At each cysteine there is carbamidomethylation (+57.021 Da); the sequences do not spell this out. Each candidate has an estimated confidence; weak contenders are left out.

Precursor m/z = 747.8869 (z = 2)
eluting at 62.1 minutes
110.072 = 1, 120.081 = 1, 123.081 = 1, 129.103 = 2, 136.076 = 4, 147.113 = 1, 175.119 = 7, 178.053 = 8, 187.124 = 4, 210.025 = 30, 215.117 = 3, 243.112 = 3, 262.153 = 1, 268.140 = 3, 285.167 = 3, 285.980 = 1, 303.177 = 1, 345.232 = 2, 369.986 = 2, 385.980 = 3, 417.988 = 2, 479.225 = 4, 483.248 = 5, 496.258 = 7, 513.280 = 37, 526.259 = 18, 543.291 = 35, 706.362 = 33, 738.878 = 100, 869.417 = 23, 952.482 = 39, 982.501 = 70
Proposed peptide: QRLDLYYPPSSR, 0.99
Modifications: none
Calculated mass: 1493.7627 Da
Matched intensity: 84%
Backbone bonds with an ion: 7 of 11
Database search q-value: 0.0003
Precursor neutral mass: 1493.759 Da
Stretches of unproven order: Q1-R2, L3-D4, P8-S10
Peak labels:
110.072 = 1 n/a, 120.081 = 1 n/a, 123.081 = 1 n/a, 129.103 = 2 n/a, 136.076 = 4 immonium Y, 147.113 = 1 n/a, 175.119 = 7 y1, 178.053 = 8 n/a, 187.124 = 4 n/a, 210.025 = 30 n/a, 215.117 = 3 n/a, 243.112 = 3 n/a, 262.153 = 1 y2, 268.140 = 3 b2-NH3, 285.167 = 3 b2, 285.980 = 1 n/a, 303.177 = 1 n/a, 345.232 = 2 n/a, 369.986 = 2 n/a, 385.980 = 3 n/a, 417.988 = 2 n/a, 479.225 = 4 n/a, 483.248 = 5 n/a, 496.258 = 7 b4-NH3, 513.280 = 37 b4, 526.259 = 18 y5-NH3, 543.291 = 35 y5, 706.362 = 33 y6, 738.878 = 100 precursor-H2O^2, 869.417 = 23 y7, 952.482 = 39 b7, 982.501 = 70 y8

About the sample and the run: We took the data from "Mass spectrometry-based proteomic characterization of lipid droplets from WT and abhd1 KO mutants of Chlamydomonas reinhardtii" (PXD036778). Source organism: Chlamydomonas reinhardtii. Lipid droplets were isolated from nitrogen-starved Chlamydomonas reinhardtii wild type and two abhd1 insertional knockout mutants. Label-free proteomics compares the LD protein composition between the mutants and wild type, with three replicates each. Sample details: material: isolated lipid droplets; treatment: nitrogen starvation; genotype: wild type. The protein sample was treated with trypsin for digestion. MS instrument: Q Exactive HF.